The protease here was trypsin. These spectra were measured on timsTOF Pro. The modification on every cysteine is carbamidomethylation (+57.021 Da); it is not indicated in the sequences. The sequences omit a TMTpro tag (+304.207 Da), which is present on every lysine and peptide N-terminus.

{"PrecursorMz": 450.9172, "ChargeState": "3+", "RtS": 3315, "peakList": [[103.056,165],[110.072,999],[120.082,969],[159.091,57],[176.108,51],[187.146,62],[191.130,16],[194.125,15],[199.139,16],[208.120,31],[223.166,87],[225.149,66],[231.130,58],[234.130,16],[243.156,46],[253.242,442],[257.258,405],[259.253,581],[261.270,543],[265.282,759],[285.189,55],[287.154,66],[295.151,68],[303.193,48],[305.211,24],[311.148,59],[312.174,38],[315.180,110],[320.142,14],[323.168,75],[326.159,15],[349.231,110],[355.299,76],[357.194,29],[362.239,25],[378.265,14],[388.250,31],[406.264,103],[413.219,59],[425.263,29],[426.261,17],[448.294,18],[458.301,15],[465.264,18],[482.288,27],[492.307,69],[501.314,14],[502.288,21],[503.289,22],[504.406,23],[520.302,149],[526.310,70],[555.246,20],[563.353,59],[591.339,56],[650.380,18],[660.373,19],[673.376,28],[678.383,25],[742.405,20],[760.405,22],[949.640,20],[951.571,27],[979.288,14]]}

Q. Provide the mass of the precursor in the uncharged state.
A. Taking the proton mass 1.00728 off the m/z and then multiplying by 3 gives 1349.730 Da.

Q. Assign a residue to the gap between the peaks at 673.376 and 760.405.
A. The gap equals 87.029 and corresponds to serine (S), which has a residue mass of 87.032.

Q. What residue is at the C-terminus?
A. Arginine, symbol R.

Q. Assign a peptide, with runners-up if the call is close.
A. TNASFTIHR
Confidence: 99%

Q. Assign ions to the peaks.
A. [(110.072, "imm. H"), (120.082, "imm. F"), (295.151, "y(2)-NH3"), (305.211, "cleaved tag"), (312.174, "y(2)"), (378.265, "a(1)"), (406.264, "b(1)"), (425.263, "y(3)"), (492.307, "a(2)"), (502.288, "b(2)-H2O"), (520.302, "b(2)"), (526.310, "y(4)"), (563.353, "a(3)"), (591.339, "b(3)"), (650.380, "a(4)"), (660.373, "b(4)-H2O"), (673.376, "y(5)"), (678.383, "b(4)"), (742.405, "y(6)-H2O"), (760.405, "y(6)")]

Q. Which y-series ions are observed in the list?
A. y2, y3, y4, y5 and y6.

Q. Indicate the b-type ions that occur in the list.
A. b1, b2, b3 and b4.

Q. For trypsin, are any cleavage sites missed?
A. No missed sites.

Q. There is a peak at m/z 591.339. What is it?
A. mz=591.339; ion=b(3); description=the first 3 residues (TNA), charge 1+